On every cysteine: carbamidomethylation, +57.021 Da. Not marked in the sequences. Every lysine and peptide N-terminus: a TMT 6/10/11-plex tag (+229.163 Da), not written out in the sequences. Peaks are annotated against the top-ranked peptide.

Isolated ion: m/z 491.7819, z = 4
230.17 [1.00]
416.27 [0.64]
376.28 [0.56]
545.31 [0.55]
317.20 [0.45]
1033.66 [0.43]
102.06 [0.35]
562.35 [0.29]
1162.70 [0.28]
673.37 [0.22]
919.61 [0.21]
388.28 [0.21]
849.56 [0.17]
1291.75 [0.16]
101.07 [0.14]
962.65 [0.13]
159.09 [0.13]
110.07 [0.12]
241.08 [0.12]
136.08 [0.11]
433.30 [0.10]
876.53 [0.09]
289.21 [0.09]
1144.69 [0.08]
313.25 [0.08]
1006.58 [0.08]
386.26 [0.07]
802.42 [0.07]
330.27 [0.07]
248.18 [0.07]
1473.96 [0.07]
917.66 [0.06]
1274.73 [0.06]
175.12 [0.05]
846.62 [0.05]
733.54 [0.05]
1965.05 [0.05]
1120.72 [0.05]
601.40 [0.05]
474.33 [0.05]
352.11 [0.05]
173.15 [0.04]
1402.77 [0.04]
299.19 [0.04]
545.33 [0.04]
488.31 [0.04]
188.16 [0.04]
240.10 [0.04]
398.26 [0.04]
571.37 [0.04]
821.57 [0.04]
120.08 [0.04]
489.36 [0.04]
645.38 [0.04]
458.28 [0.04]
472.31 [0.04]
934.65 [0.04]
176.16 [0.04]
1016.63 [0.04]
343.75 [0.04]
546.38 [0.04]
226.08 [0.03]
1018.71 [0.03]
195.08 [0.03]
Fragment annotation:
376.28	y(1) +K
562.35	y(2) +W
919.61	y(3) +K
1033.66	y(4) +N
1162.70	y(5) +E
1291.75	y(6) +E
317.20	b(1) +S
416.27	b(2) +V
545.31	b(3) +E
673.37	b(4) +Q
802.42	b(5) +E
545.33	y(2)-NH3
1016.63	y(4)-NH3
1144.69	y(5)-H2O
398.26	b(2)-H2O
289.21	a(1)
388.28	a(2)
645.38	a(4)
472.31	int. NK
101.07	Q immonium
102.06	E immonium
159.09	W immonium
230.17	tag ion
Best candidate: SVEQEENKWK - firm
Mods: only the fixed ones
Formula: C79[13C]12H145N18[15N]3O26
Precursor error: +0.1 ppm
Share of listed intensity explained: 71%
Bonds covered: 9 of 9
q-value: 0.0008
Taxon: Homo sapiens
Neutral mass: 1963.098 Da

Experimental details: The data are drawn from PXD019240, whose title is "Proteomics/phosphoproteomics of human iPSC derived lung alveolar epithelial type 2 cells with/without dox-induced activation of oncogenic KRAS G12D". Sample source (organism): Homo sapiens. Protease: trypsin. Acquired on Q Exactive HF-X. Fragment peaks have been charge-reduced to 1+ wherever their charge could be determined.